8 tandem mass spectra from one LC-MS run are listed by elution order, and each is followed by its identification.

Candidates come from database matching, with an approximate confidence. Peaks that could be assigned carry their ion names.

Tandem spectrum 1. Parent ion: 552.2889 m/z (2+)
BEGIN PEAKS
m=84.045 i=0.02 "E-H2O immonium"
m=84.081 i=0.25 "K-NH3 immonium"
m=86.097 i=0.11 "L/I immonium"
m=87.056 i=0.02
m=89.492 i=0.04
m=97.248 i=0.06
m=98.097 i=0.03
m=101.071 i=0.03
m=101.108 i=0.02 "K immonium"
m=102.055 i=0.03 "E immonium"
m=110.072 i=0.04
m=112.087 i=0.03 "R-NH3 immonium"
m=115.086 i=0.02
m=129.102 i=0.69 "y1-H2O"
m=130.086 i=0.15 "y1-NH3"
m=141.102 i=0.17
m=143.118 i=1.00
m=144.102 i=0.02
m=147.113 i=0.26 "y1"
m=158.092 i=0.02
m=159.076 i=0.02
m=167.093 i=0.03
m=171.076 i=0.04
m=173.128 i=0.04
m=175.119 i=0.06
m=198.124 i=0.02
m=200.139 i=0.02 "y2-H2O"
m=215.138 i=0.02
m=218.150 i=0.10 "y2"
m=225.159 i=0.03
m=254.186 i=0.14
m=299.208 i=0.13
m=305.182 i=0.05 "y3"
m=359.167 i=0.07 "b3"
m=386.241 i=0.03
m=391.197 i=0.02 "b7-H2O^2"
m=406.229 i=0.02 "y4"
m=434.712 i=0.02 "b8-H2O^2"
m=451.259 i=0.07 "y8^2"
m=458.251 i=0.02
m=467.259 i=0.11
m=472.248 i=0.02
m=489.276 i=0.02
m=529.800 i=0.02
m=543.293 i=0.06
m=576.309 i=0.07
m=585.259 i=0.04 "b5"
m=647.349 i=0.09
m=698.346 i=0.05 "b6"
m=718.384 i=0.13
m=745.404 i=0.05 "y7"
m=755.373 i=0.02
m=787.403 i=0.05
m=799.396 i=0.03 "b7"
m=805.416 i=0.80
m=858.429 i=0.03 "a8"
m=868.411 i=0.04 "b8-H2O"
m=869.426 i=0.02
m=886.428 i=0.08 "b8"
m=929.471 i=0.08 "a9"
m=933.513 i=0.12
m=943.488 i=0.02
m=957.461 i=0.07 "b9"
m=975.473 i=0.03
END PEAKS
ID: SDRPELTSAK
Conf.: 99%
Intensity explained: 40%

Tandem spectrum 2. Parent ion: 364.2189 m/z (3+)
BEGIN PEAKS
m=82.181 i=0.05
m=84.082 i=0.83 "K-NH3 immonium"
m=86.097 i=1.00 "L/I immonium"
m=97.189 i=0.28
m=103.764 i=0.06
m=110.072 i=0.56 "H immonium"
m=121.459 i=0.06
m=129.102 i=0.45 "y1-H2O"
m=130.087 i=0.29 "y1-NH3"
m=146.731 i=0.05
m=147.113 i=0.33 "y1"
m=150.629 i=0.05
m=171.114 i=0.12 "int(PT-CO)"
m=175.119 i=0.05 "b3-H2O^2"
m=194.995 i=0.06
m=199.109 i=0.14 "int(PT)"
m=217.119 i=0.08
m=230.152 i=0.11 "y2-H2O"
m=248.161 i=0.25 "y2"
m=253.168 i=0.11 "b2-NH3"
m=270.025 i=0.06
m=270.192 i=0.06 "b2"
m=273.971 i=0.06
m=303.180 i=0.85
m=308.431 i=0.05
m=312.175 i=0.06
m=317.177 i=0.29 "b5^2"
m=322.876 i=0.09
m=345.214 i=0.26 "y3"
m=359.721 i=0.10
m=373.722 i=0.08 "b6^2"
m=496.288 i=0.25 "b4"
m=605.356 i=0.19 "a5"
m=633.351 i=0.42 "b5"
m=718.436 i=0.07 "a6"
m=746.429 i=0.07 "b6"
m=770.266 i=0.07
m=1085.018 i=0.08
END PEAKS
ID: LRPEHLPTK
Conf.: 99%
Intensity explained: 74%

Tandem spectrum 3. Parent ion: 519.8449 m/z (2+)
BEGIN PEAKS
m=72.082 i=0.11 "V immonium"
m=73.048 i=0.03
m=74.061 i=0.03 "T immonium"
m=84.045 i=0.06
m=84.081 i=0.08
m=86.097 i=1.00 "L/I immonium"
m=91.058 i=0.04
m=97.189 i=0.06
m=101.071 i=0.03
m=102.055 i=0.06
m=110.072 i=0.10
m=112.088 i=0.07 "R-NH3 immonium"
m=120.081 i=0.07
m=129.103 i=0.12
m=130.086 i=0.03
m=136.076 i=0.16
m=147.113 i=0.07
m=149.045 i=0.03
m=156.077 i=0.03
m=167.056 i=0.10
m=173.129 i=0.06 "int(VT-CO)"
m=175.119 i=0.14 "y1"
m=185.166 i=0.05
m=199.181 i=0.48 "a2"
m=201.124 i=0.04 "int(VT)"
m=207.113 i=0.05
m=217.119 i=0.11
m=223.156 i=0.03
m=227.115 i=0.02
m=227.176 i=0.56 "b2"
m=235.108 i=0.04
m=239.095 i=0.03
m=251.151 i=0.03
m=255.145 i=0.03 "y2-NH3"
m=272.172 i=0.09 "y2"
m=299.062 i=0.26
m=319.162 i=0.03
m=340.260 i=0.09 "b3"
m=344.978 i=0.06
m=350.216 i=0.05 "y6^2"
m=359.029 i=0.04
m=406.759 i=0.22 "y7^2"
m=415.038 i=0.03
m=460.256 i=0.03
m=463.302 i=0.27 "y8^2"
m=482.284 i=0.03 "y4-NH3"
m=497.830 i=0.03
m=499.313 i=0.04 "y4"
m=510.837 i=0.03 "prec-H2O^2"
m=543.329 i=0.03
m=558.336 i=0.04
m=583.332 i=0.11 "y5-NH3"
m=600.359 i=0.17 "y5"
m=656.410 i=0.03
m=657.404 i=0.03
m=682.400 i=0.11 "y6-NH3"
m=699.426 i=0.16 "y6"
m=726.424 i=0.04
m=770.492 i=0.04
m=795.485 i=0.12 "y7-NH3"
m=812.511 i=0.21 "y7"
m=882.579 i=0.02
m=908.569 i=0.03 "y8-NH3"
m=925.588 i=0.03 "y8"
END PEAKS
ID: ILLVTARPR
Conf.: 99%
Intensity explained: 67%

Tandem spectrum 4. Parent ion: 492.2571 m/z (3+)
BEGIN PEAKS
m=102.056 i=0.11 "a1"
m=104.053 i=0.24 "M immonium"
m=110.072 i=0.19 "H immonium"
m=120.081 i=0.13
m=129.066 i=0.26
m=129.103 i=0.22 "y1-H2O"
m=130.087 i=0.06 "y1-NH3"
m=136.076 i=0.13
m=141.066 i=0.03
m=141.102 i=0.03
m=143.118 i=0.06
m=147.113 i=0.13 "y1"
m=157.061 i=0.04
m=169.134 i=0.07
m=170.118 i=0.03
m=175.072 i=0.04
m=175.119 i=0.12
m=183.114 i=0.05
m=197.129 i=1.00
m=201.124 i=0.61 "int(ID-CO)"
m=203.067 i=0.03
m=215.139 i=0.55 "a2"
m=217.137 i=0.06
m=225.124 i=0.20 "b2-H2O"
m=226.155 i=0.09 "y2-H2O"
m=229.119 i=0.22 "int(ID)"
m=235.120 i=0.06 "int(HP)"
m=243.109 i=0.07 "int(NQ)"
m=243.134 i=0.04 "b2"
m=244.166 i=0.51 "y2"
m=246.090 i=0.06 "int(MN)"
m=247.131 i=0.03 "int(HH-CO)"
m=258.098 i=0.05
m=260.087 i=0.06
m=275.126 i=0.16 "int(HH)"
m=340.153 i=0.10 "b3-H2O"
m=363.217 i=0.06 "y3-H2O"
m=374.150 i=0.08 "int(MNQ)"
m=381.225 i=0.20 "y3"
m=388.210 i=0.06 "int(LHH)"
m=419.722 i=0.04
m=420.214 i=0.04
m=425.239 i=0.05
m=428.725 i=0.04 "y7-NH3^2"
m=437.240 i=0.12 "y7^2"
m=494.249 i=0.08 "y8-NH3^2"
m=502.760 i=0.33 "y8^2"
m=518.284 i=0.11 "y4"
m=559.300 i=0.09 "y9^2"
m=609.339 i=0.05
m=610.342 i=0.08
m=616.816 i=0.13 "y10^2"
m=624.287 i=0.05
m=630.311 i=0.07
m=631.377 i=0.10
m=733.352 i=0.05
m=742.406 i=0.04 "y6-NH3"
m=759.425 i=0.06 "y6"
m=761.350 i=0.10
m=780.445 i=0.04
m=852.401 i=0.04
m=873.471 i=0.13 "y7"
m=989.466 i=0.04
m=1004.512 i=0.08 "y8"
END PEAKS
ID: EIDIMNQLHHPK
Conf.: 99%
Intensity explained: 64%

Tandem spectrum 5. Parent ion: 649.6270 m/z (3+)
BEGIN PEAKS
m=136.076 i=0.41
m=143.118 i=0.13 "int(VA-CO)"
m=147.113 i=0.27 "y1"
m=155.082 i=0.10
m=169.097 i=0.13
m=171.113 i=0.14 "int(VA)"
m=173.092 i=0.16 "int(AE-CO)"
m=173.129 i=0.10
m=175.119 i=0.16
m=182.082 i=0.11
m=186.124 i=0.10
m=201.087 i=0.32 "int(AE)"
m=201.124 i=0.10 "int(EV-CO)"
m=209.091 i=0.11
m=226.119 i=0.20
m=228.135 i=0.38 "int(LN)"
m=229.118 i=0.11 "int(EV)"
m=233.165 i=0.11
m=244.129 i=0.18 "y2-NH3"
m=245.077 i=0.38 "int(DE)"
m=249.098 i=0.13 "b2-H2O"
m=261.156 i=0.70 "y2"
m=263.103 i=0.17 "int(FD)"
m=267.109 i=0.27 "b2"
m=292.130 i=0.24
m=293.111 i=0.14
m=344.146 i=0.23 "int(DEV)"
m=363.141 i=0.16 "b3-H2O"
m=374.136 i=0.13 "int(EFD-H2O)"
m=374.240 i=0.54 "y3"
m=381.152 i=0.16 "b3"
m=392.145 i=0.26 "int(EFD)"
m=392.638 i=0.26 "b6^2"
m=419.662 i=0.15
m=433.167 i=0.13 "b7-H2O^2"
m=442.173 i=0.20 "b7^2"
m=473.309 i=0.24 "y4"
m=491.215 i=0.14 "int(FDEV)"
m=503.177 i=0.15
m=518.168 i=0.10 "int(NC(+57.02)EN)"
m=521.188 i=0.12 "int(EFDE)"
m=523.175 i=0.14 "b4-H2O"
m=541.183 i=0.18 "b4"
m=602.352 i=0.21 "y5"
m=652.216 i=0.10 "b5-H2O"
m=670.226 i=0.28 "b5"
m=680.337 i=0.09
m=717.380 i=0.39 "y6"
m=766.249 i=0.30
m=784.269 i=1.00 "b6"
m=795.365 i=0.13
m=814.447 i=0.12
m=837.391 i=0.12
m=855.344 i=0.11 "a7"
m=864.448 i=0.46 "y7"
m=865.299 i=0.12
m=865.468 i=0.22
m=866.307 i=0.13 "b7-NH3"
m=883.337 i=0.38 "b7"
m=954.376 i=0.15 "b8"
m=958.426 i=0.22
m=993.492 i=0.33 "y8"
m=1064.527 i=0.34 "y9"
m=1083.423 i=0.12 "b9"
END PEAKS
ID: EHNC(+57.02)ENVAEFDEVLNK
Conf.: 99%
Intensity explained: 75%

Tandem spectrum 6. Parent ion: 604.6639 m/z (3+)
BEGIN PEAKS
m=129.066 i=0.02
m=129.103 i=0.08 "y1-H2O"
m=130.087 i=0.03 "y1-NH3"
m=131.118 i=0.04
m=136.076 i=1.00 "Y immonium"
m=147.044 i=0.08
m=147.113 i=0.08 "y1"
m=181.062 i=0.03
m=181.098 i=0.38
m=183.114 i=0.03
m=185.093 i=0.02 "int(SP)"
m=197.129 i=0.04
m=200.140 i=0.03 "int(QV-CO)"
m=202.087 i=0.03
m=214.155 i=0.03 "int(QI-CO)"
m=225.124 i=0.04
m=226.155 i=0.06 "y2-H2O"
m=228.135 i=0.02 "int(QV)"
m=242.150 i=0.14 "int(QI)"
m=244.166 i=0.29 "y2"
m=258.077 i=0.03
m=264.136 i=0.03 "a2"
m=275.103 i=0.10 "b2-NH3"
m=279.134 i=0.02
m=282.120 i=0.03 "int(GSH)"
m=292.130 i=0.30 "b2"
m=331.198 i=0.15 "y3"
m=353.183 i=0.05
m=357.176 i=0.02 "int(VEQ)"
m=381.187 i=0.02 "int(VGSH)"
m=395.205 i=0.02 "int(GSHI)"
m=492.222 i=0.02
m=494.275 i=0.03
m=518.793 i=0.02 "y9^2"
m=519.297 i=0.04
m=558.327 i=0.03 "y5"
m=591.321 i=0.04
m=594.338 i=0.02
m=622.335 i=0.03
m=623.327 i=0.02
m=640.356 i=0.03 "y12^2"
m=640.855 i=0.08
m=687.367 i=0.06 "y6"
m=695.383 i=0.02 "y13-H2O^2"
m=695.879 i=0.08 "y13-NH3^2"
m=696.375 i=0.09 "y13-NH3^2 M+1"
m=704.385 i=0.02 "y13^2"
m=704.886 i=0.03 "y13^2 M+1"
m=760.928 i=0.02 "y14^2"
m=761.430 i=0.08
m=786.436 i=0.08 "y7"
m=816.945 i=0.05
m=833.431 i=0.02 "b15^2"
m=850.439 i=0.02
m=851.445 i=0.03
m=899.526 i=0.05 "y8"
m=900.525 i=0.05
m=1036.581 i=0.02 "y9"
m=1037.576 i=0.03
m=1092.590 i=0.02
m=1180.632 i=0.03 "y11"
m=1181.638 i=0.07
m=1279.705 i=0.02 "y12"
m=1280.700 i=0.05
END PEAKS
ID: YQIQVGSHIVEQVSPK
Conf.: 99%
Intensity explained: 68%

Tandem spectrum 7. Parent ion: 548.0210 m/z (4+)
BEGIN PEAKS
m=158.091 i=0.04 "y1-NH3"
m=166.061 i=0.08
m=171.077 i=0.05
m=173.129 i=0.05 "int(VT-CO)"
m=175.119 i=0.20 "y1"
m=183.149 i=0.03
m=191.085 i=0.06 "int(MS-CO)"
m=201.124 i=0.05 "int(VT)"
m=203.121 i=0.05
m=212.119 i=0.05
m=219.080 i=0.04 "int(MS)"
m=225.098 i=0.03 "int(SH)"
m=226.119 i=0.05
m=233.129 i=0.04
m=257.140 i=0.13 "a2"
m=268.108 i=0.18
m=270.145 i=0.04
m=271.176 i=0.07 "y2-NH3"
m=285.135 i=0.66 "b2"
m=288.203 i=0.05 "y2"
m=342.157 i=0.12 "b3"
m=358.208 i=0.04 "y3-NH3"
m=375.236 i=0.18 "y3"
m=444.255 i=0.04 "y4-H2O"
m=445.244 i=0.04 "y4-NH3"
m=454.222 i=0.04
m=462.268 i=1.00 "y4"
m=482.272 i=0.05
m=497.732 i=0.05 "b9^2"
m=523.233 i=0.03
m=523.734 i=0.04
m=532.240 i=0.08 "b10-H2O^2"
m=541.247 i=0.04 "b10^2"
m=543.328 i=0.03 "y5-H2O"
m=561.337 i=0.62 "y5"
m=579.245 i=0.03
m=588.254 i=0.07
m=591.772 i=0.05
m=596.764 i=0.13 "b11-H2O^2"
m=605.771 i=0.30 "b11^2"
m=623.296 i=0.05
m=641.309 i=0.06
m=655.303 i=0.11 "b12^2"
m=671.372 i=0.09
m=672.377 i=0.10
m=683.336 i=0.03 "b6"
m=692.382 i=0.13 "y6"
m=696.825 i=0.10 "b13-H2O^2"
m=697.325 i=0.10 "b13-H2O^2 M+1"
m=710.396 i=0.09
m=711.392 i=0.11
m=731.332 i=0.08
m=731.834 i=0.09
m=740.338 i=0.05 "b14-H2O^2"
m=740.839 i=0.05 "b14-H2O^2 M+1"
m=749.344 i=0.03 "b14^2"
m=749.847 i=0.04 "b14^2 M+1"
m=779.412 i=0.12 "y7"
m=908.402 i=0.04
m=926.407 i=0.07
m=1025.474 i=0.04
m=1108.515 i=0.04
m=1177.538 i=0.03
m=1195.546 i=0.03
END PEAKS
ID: FHGPLMSHSSEVTSMVSSIR
Conf.: 99%
Intensity explained: 73%

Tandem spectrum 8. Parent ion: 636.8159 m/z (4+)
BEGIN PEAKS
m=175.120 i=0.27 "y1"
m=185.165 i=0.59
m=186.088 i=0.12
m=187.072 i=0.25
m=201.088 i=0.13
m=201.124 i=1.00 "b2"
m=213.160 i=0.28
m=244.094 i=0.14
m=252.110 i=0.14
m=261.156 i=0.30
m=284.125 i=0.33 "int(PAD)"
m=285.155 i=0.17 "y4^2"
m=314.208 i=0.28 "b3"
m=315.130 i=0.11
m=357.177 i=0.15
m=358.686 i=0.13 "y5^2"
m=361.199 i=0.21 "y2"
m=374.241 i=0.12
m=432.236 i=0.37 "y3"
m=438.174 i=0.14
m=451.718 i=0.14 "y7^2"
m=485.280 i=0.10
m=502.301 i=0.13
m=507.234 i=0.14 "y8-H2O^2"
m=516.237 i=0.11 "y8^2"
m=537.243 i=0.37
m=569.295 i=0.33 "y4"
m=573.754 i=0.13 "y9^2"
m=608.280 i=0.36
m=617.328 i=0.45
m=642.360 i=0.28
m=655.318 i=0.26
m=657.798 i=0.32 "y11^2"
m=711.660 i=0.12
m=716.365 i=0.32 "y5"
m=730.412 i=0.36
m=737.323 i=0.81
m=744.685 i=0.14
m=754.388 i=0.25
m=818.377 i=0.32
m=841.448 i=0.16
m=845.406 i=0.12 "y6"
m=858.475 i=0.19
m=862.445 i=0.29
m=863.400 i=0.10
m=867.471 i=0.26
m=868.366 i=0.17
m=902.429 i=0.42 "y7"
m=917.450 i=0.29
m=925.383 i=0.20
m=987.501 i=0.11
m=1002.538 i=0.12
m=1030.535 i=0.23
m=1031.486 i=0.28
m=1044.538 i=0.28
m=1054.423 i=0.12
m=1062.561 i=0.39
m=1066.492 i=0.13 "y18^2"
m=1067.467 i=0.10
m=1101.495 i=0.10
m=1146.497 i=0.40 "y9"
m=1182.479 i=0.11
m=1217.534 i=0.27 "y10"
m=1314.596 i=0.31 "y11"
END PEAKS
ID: SLLVNGRPTEYPADEGEFHAWR
Conf.: 99%
Intensity explained: 37%

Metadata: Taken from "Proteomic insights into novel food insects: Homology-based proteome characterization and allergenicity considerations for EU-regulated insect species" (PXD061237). Six edible insect species were profiled by nanoflow LC-MS/MS to build homology-based protein databases and detect allergens. The design compares species rather than treatments. Sample details: material: dried whole insect powder. Proteolytic enzyme: trypsin. Measured on Q Exactive HF.